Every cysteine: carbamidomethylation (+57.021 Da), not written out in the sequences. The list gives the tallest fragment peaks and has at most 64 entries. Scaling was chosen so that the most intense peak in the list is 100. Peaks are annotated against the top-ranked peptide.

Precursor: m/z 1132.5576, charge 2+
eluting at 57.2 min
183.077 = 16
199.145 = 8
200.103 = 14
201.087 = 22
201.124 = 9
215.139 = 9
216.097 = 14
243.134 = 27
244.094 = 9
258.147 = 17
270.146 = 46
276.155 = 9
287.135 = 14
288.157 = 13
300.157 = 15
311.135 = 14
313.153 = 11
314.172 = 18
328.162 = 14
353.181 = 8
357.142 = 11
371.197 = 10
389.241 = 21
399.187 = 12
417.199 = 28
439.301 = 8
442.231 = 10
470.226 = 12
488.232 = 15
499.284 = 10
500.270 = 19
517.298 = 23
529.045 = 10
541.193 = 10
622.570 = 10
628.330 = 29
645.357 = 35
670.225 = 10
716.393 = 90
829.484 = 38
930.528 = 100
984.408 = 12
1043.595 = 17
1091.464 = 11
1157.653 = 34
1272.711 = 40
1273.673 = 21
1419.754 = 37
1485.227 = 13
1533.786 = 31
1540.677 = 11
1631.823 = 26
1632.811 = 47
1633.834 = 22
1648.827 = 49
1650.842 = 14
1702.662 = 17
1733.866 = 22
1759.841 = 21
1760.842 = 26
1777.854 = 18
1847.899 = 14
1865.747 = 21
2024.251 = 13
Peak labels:
  276.155 y2+
  389.241 y3+
  517.298 y4+
  645.357 y5+
  716.393 y6+
  829.484 y7+
  930.528 y8+
  1043.595 y9+
  1157.653 y10+
  1419.754 y12+
  1533.786 y13+
  1648.827 y14+
  1847.899 y16+
  288.157 b3+
  417.199 b4+
  488.232 b5+
  258.147 y2-H2O+
  499.284 y4-H2O+
  500.270 y4-NH3+
  628.330 y5-NH3+
  1631.823 y14-NH3+
  1759.841 y15-NH3+
  270.146 b3-H2O+
  399.187 b4-H2O+
  470.226 b5-H2O+
  183.077 int(EA-H2O)
  200.103 int(AQ)
  201.087 int(EA)
  201.124 int(SI)
  215.139 int(IT)
  216.097 int(QD-CO)
  243.134 int(IE)
  244.094 int(QD)
  314.172 int(IEA)
  328.162 int(AQQ)
  442.231 int(IEAQ)
  1760.842 y15-NH3+ isotope
Candidate peptides:
#1 SSIEAQDNFDNITLAQQLEK (prob. 99%)
Molecular formula: C96H154N26O37
Mass error: +1.7 ppm
Backbone bonds with an ion: 15 of 19
Observed mass: 2263.101 Da

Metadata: For digestion, trypsin was used. Which fragmentation method? HCD.